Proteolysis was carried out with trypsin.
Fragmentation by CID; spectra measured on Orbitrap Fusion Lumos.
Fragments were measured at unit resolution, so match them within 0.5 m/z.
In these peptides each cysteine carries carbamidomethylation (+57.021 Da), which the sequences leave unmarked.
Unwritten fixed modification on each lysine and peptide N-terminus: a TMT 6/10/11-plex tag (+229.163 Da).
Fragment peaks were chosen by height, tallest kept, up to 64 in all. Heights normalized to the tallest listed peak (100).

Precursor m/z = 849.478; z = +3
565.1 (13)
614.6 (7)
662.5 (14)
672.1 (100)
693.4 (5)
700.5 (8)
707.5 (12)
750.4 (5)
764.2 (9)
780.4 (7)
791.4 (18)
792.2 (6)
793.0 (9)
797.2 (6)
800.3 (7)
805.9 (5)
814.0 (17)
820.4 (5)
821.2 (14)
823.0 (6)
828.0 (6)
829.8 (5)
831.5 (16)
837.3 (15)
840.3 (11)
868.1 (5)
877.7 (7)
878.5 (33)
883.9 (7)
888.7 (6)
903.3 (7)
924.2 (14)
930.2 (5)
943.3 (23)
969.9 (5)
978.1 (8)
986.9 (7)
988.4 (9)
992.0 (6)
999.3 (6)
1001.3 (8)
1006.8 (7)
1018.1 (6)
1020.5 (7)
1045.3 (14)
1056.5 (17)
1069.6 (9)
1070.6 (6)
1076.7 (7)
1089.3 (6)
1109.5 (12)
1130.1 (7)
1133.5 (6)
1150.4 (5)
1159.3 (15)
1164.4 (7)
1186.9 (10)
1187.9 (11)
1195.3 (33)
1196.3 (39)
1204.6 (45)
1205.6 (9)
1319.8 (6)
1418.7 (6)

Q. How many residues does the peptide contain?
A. The peptide has 18 residues.

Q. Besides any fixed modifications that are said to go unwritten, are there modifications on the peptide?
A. No.

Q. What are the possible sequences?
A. VELEAKVDALNDEINFLR, 99%

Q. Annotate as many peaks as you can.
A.
- b6++, 565.1
- b7++, 614.6
- y5, 662.5
- b8++, 672.1
- b4, 700.5
- b9++, 707.5
- b10++, 764.2
- y6, 791.4
- b11++, 821.2
- b12++, 878.5
- y13++, 888.7
- y14++, 924.2
- b13++, 943.3
- y15++, 988.4
- y8, 1020.5
- y16++, 1045.3
- b15++, 1056.5
- y17++, 1109.5
- b16++, 1130.1
- y9, 1133.5
- b17++, 1186.9
- y10, 1204.6
- y10 M+1, 1205.6
- y11, 1319.8
- y12, 1418.7

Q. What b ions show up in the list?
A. b4, b6, b7, b8, b9, b10, b11, b12, b13, b15, b16 and b17.